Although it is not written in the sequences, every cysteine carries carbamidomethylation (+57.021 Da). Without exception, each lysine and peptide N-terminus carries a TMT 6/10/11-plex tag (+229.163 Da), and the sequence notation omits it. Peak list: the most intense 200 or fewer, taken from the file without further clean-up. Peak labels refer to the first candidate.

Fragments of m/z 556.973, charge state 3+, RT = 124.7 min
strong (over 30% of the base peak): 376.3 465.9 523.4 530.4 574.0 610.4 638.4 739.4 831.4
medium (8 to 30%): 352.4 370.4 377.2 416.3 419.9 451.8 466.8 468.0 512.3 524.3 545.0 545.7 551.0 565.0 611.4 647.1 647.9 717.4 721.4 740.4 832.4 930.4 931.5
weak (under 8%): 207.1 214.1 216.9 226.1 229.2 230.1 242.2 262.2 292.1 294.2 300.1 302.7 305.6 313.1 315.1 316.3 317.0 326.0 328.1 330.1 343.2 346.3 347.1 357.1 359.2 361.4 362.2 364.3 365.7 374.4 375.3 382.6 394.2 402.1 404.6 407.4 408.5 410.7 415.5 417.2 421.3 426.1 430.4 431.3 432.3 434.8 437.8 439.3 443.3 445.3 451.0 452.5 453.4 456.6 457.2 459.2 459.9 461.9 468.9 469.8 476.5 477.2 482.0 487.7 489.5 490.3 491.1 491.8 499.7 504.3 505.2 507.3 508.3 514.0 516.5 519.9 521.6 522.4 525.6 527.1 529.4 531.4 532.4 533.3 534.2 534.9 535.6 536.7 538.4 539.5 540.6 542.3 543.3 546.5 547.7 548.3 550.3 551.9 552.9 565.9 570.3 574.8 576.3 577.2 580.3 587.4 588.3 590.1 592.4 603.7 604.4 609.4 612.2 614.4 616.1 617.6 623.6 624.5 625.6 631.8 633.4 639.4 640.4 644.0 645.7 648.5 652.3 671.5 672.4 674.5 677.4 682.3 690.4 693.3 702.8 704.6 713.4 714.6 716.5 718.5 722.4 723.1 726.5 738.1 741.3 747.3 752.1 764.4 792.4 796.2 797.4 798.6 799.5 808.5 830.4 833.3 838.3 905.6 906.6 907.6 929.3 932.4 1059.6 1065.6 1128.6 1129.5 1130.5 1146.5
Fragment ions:
- y1, 376.3
- y2, 523.4
- y3, 610.4
- y4, 739.4
- y4^2+, 370.4
- y5^2+, 419.9
- b3, 588.3
- b4, 717.4
- b5, 831.4
- b5^2+, 416.3
- b6, 930.4
- b6^2+, 465.9
- b7, 1059.6
- b7^2+, 530.4
- b8^2+, 574.0
- b9^2+, 647.1
- y3-H2O, 592.4
- y4-H2O, 721.4
- b8-H2O^2+, 565.0
- b9-H2O^2+, 638.4
- prec-H2O^3+, 551.0
- y1 iso1, 377.2
- y2 iso1, 524.3
- y3 iso1, 611.4
- b4 iso1, 718.5
- y4 iso1, 740.4
- b5 iso1, 832.4
- b6 iso1, 931.5
Rank 1: MNLENVESFK (99%)
Mods: only the fixed ones | Formula: C68[13C]8H123N15[15N]2O22S | Calculated monoisotopic mass: 1667.8958 Da | Source protein: TGF-beta receptor type-2 (TGFBR2, P37173) | Position in protein: 434-443 | Observed mass: 1667.897 Da

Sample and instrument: Derived from Homo sapiens. The protease used was trypsin. Mass spectrometer: Orbitrap Fusion. Fragmentation method: CID. Fragment tolerance: 0.5 m/z.